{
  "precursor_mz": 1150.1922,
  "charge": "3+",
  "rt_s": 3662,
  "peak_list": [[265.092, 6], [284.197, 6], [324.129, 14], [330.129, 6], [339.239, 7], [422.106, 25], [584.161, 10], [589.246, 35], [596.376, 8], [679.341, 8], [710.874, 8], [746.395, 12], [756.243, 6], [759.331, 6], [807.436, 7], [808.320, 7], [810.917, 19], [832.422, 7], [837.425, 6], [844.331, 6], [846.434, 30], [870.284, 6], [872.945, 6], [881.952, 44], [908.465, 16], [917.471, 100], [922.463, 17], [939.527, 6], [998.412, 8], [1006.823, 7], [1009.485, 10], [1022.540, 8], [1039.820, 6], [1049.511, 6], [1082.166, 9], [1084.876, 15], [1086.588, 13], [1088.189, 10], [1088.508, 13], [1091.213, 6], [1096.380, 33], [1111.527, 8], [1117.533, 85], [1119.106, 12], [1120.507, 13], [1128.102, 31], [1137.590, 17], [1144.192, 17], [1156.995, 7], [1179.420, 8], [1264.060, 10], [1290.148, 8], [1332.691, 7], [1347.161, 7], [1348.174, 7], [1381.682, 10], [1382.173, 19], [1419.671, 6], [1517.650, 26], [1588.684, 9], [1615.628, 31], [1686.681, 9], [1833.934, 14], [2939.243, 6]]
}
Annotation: 589.246 is y6 | 756.243 is y7 | 870.284 is y8 | 1096.380 is y10 | 1615.628 is y14 | 808.320 is y14^2+ | 1686.681 is y15 | 1264.060 is y24^2+ | 284.197 is b3 | 679.341 is b6 | 807.436 is b7 | 922.463 is b8 | 1137.590 is b10 | 710.874 is b13^2+ | 746.395 is b14^2+ | 810.917 is b15^2+ | 846.434 is b16^2+ | 881.952 is b17^2+ | 1833.934 is b18 | 917.471 is b18^2+ | 1022.540 is b20^2+ | 1086.588 is b21^2+ | 1290.148 is b24^2+ | 1347.161 is b25^2+ | 998.412 is y10-98 | 1179.420 is y11-98 | 1517.650 is y14-98 | 759.331 is y14-98^2+ | 1588.684 is y15-98 | 837.425 is b16-18^2+ | 872.945 is b17-18^2+ | 908.465 is b18-18^2+ | 1128.102 is b22-98^2+ | 1381.682 is b26-98^2+ | 1117.533 is parent-98^3+ | 1144.192 is parent-18^3+ | 339.239 is internal PLK | 1382.173 is b26-98^2+ isotope
Top hit: AVIEEHKDSKPSVAEAAAPLKT[Phospho]PENS[Phospho]PSAEDA (99%)
Chemical formula: C140H228N38O59P2
Calculated monoisotopic mass: 3447.5484 Da
Precursor error: +1.8 ppm
Matched intensity: 75%
Order not shown by the fragments: A1-I3, E4-H6, S9-K10, P11-V13, P19-L20, P23-E24, P27-A32

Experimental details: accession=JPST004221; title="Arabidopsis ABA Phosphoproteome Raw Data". The sample was sourced from Arabidopsis thaliana. Experimental condition: strain: Col-0; genotype: wild type; material: root; treatment: abscisic acid (ABA); dose: 50 µM; time: 0 min; extract: phosphopeptide enrichment (HAMMOC). The digest was prepared with trypsin. The spectra come from Q Exactive, and fragmentation was by HCD.